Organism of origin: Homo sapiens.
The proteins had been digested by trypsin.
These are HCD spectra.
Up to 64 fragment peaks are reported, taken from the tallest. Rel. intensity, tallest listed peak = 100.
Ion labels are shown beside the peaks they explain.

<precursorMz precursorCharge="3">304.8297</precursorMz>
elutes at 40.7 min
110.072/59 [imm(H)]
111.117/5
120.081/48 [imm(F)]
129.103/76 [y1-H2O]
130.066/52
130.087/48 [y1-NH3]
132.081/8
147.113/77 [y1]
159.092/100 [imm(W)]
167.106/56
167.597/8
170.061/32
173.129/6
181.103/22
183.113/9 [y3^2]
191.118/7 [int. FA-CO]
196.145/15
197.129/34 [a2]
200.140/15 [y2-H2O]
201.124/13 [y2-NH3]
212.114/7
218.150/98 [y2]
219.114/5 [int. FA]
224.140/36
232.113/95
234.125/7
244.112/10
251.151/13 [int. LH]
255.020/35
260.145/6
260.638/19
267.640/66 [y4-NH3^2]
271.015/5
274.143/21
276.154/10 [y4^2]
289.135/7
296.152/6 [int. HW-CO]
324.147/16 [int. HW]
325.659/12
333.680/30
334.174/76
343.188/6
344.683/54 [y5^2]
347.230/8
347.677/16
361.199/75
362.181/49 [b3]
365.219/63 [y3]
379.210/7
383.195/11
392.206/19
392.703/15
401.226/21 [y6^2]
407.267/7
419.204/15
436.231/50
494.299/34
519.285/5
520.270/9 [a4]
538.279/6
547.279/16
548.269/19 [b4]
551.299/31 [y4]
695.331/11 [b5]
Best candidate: [-17.0265]-QLHWFAK
Confidence: very high, 99%
Elemental formula: C46H61N11O9; Precursor error: +2.1 ppm; Share of listed intensity explained: 53%; Cleavages seen: 6 of 6; From protein: Volume-regulated anion channel subunit LRRC8B (LRRC8B, Q6P9F7); Taxon: Homo sapiens; Precursor neutral mass: 911.467 Da; Residues the ladder does not order: none